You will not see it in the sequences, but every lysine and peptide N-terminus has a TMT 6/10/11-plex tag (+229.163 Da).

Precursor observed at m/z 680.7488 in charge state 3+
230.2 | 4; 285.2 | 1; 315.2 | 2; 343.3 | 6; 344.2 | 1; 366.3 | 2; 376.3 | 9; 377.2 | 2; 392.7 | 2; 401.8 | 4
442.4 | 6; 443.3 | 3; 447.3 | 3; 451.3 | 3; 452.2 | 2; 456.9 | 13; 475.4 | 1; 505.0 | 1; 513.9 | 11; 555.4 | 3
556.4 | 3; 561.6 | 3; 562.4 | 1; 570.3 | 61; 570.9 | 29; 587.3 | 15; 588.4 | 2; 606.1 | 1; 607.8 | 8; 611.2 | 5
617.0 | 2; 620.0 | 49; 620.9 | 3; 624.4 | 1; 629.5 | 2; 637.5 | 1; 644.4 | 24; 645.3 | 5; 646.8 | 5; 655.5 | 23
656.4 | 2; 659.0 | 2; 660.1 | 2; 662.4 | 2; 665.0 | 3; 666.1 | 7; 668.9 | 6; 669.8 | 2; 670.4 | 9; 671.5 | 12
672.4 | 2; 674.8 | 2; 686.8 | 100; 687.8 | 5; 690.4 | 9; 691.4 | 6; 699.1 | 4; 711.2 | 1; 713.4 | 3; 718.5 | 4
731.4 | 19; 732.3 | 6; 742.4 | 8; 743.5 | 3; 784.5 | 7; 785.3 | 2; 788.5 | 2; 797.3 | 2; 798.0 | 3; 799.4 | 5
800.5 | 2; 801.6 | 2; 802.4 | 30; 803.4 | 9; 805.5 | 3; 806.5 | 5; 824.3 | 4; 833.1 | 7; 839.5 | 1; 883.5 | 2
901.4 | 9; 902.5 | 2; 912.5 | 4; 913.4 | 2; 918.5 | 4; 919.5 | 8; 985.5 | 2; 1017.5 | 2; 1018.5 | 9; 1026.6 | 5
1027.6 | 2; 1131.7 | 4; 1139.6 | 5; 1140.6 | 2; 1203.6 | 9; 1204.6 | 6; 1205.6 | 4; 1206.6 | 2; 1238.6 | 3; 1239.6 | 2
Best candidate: NLTALGLNLVASGGT(-18.01)AK, probability 55% or NLTALGLNLVAS(-18.01)GGTAK, probability 30%
Source protein: Bifunctional purine biosynthesis protein ATIC (ATIC, P31939)
Location: 23-39
Taxon: Homo sapiens
Measured neutral mass: 2039.225 Da
Marked peaks, assuming the first: 376.3 = y(1), 377.2 = y(1) isotope, 447.3 = y(2), 451.3 = y(8)^2+, 456.9 = b(7)^2+, 513.9 = b(8)^2+, 570.3 = b(9)^2+, 587.3 = y(4), 588.4 = y(4) isotope, 620.0 = b(10)^2+, 629.5 = b(4), 644.4 = y(5), 645.3 = y(5) isotope, 655.5 = b(11)^2+, 713.4 = y(6)-H2O, 731.4 = y(6), 732.3 = y(6) isotope, 742.4 = b(5), 743.5 = b(5) isotope, 799.4 = b(6), 800.5 = b(6) isotope, 802.4 = y(7), 803.4 = y(7) isotope, 833.1 = b(16)^2+, 901.4 = y(8), 902.5 = y(8) isotope, 912.5 = b(7), 913.4 = b(7) isotope, 1026.6 = b(8), 1027.6 = b(8) isotope, 1139.6 = b(9), 1140.6 = b(9) isotope

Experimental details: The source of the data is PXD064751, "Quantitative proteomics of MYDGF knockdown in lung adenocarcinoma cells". The biological source of the sample is Homo sapiens. Protease used: trypsin. The instrument was Orbitrap Fusion Lumos, and the fragmentation method was CID. Fragments were measured at unit resolution, so match them within 0.5 m/z.